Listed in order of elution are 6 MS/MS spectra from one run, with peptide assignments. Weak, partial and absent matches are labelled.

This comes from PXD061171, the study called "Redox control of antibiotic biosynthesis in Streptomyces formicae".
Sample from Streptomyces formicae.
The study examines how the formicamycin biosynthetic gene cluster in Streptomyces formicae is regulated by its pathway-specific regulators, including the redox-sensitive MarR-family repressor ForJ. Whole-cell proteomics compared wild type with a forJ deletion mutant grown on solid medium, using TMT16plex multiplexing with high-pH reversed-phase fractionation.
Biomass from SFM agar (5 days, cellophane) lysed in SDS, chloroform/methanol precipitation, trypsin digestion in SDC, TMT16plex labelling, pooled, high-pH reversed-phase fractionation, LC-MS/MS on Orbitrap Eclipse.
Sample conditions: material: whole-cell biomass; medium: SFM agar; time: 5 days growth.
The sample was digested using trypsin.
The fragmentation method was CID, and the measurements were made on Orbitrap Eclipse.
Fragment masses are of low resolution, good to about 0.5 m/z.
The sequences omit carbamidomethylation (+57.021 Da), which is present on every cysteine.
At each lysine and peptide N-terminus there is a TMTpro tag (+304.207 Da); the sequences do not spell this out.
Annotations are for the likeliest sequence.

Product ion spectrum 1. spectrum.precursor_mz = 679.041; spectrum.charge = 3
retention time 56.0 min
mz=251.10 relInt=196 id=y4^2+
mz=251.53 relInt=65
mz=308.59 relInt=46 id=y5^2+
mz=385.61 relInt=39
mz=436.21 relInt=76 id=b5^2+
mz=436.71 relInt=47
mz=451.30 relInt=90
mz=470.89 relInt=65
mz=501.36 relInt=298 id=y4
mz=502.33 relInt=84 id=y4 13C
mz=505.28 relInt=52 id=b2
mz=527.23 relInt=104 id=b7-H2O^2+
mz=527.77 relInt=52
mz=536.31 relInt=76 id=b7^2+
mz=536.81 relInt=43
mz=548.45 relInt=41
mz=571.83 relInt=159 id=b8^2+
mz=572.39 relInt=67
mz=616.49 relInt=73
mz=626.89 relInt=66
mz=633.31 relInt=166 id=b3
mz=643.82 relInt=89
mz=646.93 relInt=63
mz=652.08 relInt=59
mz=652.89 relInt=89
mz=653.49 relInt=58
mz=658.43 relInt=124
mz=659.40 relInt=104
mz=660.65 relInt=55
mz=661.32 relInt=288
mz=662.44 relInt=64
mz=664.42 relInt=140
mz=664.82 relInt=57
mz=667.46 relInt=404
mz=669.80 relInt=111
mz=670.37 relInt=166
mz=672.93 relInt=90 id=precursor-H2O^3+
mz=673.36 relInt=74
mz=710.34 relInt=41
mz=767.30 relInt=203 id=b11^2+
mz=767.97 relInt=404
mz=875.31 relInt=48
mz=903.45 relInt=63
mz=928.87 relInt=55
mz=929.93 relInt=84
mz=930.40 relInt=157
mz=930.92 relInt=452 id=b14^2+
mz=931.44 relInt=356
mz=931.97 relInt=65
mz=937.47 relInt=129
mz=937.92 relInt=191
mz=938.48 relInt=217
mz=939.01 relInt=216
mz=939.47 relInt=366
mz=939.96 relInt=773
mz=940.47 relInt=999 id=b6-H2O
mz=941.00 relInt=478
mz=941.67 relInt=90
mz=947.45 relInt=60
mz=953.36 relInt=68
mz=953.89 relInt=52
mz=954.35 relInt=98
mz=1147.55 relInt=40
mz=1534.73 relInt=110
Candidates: {"TVQHTSLAFEDGLRR picked at isotope +1": "firm"}
Chemical formula: C82[13C]7H145N25[15N]2O27
Calculated mass: 2033.0979 Da
Backbone bonds with an ion: 8 of 14
Measured neutral mass: 2034.101 Da (M+1 peak)

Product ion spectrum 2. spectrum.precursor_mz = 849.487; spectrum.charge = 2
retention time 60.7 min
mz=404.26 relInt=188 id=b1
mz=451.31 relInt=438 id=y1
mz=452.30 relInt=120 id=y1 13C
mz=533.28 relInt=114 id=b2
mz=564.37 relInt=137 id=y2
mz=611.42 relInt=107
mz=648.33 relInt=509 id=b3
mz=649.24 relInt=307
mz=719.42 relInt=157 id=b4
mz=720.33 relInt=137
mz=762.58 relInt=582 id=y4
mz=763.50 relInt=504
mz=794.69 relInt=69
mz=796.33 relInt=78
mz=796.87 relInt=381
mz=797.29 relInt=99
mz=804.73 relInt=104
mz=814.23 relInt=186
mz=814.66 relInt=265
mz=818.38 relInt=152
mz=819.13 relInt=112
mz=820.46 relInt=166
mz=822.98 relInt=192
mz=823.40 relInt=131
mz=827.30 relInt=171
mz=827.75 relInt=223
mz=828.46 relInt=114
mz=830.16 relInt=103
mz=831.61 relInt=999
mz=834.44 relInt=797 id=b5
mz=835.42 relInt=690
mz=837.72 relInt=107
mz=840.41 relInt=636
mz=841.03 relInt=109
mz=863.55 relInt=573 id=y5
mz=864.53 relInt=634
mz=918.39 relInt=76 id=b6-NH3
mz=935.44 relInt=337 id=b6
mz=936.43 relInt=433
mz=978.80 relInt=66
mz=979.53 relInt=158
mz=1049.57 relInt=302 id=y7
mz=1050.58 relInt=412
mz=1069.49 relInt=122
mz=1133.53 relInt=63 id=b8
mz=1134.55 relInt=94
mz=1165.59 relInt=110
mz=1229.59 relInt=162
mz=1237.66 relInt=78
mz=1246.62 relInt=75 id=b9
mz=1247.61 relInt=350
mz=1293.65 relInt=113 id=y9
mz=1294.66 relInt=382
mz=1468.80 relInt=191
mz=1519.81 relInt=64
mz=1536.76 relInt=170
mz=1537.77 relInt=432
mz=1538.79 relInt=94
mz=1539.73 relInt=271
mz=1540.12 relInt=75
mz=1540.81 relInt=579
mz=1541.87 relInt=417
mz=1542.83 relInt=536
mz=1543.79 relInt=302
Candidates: {"VEDADTPTLK picked at isotope +1": "firm"}
Chemical formula: C62[13C]14H127N13[15N]4O25
Calculated mass: 1695.9540 Da
Backbone bonds with an ion: 8 of 9
Measured neutral mass: 1696.959 Da (M+1 peak)

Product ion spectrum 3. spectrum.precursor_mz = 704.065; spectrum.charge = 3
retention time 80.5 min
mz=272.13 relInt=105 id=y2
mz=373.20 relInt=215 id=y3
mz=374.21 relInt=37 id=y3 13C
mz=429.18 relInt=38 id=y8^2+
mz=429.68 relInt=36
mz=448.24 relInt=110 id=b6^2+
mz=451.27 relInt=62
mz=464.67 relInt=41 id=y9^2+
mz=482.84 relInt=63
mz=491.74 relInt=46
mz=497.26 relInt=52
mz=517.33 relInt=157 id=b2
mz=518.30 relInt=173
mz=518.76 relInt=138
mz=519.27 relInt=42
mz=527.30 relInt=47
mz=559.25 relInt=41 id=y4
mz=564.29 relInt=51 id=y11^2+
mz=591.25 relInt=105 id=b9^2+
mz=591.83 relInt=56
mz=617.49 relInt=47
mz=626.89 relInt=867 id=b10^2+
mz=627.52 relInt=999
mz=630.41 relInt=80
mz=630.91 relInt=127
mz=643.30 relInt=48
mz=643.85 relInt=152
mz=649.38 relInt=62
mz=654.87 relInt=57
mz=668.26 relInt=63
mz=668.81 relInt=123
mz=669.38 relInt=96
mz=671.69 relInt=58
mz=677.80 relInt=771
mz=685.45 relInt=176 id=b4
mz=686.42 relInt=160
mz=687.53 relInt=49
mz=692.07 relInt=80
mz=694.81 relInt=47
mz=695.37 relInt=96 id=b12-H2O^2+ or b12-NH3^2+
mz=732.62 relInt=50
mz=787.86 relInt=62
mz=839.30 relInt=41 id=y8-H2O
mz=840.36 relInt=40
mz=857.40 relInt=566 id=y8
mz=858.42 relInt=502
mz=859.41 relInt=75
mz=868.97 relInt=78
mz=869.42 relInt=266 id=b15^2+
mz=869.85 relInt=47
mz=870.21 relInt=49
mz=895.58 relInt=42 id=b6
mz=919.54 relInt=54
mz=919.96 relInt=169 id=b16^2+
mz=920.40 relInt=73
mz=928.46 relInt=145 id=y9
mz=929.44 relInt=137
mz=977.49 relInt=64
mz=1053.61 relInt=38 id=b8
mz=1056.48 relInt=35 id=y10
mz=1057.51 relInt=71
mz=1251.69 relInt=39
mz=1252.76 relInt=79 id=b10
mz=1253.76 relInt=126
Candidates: {"LVPAPLSAQAPGSGWTPR picked at isotope +1": "firm"}
Chemical formula: C90[13C]7H154N24[15N]2O26
Calculated mass: 2108.1703 Da
Backbone bonds with an ion: 10 of 17
Measured neutral mass: 2109.173 Da (M+1 peak)

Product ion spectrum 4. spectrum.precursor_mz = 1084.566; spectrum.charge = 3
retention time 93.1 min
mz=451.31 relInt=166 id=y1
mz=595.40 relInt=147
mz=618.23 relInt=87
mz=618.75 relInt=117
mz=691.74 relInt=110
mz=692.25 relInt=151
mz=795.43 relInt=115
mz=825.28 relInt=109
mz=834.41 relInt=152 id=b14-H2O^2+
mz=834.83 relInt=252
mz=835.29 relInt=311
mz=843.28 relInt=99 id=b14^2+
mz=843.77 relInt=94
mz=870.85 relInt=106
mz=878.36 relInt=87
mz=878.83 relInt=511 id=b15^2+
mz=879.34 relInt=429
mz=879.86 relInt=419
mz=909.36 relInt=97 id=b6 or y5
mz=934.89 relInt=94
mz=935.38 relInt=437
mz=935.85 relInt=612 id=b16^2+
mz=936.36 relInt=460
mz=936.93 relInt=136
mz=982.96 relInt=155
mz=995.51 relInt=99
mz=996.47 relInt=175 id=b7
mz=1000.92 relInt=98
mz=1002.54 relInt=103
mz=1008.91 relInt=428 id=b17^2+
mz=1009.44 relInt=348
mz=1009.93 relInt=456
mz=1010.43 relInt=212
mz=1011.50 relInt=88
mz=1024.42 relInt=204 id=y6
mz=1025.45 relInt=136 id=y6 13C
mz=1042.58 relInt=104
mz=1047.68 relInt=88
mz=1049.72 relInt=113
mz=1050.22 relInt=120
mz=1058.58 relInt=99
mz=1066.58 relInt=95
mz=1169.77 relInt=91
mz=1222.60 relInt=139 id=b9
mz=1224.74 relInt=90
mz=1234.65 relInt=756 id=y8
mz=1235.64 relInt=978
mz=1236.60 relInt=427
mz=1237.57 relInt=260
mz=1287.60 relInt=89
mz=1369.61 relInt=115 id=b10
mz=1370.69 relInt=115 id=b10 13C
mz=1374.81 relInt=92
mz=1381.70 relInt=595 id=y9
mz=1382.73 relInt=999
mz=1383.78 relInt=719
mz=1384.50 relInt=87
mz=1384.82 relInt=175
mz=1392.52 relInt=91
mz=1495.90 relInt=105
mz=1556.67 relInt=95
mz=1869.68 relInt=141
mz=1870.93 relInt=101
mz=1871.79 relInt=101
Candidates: {"ATIGN(+0.98)M(+15.99)SPEFGSTAAIFPIDDETLK picked at isotope +1": "fair"}
Measured neutral mass: 3250.676 Da (M+1 peak)

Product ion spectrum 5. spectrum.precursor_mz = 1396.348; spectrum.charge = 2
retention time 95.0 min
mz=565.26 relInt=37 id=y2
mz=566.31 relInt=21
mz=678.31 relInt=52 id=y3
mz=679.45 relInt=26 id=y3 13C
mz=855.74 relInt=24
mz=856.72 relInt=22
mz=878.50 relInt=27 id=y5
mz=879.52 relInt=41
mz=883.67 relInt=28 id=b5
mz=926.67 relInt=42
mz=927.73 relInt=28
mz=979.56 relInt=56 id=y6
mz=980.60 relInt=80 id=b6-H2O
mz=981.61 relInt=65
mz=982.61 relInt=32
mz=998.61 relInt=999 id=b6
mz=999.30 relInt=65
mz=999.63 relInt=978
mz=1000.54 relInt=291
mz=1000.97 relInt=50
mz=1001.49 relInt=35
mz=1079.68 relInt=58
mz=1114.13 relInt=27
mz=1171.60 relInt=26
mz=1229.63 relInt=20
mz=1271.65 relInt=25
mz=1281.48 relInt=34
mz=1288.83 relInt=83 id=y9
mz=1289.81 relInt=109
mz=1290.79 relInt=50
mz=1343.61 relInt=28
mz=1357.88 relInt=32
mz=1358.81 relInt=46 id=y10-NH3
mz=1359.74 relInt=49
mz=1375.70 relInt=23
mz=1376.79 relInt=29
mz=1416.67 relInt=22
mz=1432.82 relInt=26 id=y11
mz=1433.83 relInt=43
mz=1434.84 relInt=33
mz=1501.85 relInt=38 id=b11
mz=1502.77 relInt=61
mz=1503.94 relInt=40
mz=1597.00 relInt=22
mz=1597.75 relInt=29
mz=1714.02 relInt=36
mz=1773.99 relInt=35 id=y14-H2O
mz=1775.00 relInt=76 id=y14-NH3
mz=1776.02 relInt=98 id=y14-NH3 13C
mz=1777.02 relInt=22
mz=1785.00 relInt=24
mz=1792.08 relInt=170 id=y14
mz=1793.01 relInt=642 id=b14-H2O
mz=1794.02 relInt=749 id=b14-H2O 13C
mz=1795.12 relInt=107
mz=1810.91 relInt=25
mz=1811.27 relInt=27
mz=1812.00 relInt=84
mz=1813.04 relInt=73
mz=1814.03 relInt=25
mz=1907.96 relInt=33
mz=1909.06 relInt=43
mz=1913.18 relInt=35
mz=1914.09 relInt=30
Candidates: {"RPVIIDPVYGSPLVTSLINK picked at isotope +2": "tentative", "RPVIIDPVYGSPLVTSLIN(+0.98)K picked at isotope +1": "tentative"}
The 1 Da shift has two readings: isotope or deamidation.
Measured neutral mass: 2790.681 Da (M+2 peak)

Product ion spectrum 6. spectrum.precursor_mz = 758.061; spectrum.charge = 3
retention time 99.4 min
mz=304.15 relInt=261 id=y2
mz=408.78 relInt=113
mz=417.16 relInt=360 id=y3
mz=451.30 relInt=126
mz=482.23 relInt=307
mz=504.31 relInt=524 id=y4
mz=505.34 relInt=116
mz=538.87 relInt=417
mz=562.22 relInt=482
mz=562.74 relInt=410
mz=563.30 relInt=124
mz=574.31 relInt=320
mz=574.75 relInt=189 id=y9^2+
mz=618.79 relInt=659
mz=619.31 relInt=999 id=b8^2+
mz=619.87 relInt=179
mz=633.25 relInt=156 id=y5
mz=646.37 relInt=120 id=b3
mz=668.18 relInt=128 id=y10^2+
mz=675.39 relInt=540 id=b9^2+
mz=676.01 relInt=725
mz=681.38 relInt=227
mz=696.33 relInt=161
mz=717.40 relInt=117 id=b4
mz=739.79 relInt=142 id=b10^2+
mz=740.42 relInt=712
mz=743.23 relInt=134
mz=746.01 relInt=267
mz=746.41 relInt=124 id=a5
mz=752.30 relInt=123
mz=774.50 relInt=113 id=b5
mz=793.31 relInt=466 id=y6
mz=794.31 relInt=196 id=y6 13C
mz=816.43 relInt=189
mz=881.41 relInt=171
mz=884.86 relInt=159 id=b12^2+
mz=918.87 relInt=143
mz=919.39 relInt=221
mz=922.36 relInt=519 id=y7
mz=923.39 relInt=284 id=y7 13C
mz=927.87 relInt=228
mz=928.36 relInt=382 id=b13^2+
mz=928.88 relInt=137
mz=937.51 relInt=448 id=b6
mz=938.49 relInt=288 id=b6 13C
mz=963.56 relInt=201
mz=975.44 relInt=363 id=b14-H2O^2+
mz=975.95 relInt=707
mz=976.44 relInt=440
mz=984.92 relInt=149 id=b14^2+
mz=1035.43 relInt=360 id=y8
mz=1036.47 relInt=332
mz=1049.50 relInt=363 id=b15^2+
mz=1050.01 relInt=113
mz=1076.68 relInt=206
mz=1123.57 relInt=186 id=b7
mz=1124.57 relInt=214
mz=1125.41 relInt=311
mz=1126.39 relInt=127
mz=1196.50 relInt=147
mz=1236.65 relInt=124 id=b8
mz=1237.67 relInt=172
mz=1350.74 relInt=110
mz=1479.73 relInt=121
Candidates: {"EVLAGYWLLECESLER picked at isotope +1": "firm"}
Chemical formula: C96[13C]7H160N22[15N]2O31S
Calculated mass: 2270.1578 Da
Backbone bonds with an ion: 13 of 15
Measured neutral mass: 2271.161 Da (M+1 peak)